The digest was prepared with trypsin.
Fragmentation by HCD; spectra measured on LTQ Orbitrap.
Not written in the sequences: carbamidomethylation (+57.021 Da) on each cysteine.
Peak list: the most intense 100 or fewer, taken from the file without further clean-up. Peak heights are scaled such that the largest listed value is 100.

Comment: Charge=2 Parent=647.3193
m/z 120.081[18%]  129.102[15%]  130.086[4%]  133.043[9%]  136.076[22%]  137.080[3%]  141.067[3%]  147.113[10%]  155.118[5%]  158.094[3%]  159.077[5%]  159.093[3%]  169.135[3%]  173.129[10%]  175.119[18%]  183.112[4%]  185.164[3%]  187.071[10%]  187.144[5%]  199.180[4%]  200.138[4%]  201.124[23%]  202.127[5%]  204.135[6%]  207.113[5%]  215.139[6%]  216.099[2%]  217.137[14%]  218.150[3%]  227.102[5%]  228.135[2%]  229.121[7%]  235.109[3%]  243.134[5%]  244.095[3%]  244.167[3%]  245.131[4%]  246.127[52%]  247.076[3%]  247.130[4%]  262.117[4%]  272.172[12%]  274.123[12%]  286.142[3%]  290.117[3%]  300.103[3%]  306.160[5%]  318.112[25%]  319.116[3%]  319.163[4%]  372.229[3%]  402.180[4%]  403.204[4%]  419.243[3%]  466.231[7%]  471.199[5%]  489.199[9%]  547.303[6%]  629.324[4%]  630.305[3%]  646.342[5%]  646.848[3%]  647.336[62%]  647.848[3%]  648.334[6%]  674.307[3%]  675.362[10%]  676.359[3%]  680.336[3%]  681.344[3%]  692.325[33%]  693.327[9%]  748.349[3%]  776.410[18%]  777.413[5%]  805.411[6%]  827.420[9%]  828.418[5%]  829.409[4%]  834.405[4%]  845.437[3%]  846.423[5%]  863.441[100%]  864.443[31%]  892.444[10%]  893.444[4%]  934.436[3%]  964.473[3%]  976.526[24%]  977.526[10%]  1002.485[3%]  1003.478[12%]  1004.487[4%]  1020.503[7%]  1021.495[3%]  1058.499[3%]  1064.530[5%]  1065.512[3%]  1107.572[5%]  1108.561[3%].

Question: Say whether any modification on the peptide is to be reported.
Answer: No, none to report.

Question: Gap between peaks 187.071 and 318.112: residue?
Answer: Gap: 131.041 | Match: methionine (M) | Residue mass: 131.040

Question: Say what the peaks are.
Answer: 175.119 y1 +R, 306.160 y2 +M, 419.243 y3 +L, 547.303 y4 +Q, 675.362 y5 +Q, 776.410 y6 +T, 863.441 y7 +S, 976.526 y8 +I, 1107.572 y9 +M, 187.071 b2 +AD, 318.112 b3 +M, 158.094 y1-NH3, 845.437 y7-H2O, 846.423 y7-NH3, 300.103 b3-H2O, 159.077 a2, 290.117 a3, 319.116 b3 13C, 777.413 y6 13C, 864.443 y7 13C, 977.526 y8 13C

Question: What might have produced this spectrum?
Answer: ADMISTQQLMR
How sure: 99%
Other possibilities: none

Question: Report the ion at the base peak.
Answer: The peak at m/z 863.441 is assigned to y7, which represents the last 7 residues (STQQLMR), charge 1+.

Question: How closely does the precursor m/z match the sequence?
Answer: Against the calculated m/z of 647.3181, the error is +1.8 ppm.